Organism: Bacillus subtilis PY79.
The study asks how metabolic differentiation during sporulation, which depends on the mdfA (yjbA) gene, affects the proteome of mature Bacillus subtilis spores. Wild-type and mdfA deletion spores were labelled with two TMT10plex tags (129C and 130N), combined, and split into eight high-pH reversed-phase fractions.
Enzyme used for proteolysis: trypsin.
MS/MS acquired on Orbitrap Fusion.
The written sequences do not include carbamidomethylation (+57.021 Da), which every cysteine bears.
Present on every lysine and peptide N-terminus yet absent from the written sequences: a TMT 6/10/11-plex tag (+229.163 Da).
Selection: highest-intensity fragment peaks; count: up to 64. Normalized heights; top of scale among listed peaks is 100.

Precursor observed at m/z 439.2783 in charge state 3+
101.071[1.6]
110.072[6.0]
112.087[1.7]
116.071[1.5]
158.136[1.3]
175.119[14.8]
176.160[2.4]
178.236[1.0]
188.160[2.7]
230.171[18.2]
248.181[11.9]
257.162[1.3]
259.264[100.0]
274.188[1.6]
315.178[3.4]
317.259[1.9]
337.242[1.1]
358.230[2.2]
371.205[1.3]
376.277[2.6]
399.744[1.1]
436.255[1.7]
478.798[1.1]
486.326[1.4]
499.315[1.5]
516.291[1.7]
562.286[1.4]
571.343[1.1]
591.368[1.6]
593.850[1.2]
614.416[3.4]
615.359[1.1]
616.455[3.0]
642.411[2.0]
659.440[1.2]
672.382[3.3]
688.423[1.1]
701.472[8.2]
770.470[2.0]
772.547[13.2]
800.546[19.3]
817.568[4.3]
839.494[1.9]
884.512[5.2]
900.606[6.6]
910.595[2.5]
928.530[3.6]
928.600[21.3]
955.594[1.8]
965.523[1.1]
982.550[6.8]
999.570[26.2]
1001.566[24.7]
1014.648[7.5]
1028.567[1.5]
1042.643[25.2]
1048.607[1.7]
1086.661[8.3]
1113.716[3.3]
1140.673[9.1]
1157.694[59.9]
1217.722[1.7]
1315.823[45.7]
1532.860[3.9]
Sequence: GKGVQNVR (0.99)
Modifications: only the fixed ones
Molecular formula: C51[13C]8H104N16[15N]2O15
Mass error: -0.5 ppm
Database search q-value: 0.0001
Protein match: Chaperone protein DnaJ (dnaJ, P17631)
Location: 312-319
Species: Bacillus subtilis
Measured neutral mass: 1314.813 Da
What each peak is:
101.071[1.6] = immonium Q
110.072[6.0] = ?
112.087[1.7] = immonium R-NH3
116.071[1.5] = ?
158.136[1.3] = ?
175.119[14.8] = y1
176.160[2.4] = ?
178.236[1.0] = ?
188.160[2.7] = ?
230.171[18.2] = cleaved tag
248.181[11.9] = ?
257.162[1.3] = y2-NH3
259.264[100.0] = ?
274.188[1.6] = y2
315.178[3.4] = ?
317.259[1.9] = ?
337.242[1.1] = ?
358.230[2.2] = ?
371.205[1.3] = y3-NH3
376.277[2.6] = ?
399.744[1.1] = ?
436.255[1.7] = ?
478.798[1.1] = ?
486.326[1.4] = ?
499.315[1.5] = ?
516.291[1.7] = y4
562.286[1.4] = ?
571.343[1.1] = ?
591.368[1.6] = ?
593.850[1.2] = ?
614.416[3.4] = ?
615.359[1.1] = y5
616.455[3.0] = a2
642.411[2.0] = ?
659.440[1.2] = ?
672.382[3.3] = y6
688.423[1.1] = ?
701.472[8.2] = b3
770.470[2.0] = ?
772.547[13.2] = a4
800.546[19.3] = b4
817.568[4.3] = ?
839.494[1.9] = ?
884.512[5.2] = ?
900.606[6.6] = a5
910.595[2.5] = b5-H2O
928.530[3.6] = ?
928.600[21.3] = b5
955.594[1.8] = ?
965.523[1.1] = ?
982.550[6.8] = ?
999.570[26.2] = ?
1001.566[24.7] = ?
1014.648[7.5] = a6
1028.567[1.5] = ?
1042.643[25.2] = b6
1048.607[1.7] = ?
1086.661[8.3] = ?
1113.716[3.3] = ?
1140.673[9.1] = ?
1157.694[59.9] = ?
1217.722[1.7] = ?
1315.823[45.7] = precursor
1532.860[3.9] = ?